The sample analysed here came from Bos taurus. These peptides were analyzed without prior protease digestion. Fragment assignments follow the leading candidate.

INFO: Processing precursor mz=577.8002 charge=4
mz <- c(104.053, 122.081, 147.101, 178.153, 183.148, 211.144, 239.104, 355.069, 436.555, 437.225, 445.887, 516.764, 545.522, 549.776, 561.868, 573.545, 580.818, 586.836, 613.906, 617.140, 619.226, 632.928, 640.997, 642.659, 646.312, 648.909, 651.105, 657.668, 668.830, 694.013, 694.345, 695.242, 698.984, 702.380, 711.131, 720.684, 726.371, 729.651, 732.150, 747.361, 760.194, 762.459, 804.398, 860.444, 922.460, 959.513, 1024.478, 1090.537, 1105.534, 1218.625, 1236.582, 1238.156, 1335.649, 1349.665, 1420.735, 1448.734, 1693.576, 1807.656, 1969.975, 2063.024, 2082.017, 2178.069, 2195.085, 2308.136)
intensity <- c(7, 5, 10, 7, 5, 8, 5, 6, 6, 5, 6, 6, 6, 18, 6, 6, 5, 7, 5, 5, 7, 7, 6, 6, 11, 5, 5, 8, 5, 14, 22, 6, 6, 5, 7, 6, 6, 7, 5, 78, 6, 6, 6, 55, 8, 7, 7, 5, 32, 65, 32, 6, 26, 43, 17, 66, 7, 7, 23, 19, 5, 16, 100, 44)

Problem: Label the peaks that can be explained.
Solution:
646.312,y_5
747.361,y_6
860.444,y_7
959.513,y_8
1969.975,y_16
2195.085,y_18
211.144,b_2
702.380,b_6
1218.625,b_10
1349.665,b_11
1448.734,b_12
2178.069,y_18-NH3
183.148,a_2
1420.735,a_12
573.545,prec-NH3++++
104.053,immonium M

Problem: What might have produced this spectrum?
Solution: LPQSYLIHEHMVITDRIEN
P(correct): 0.99
Competing matches: -

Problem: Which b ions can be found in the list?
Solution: b2, b6, b10, b11 and b12.

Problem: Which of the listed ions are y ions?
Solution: y5, y6, y7, y8, y16 and y18.

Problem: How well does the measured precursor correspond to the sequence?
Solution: By calculation the m/z is 577.7993, which means an error of +1.5 ppm.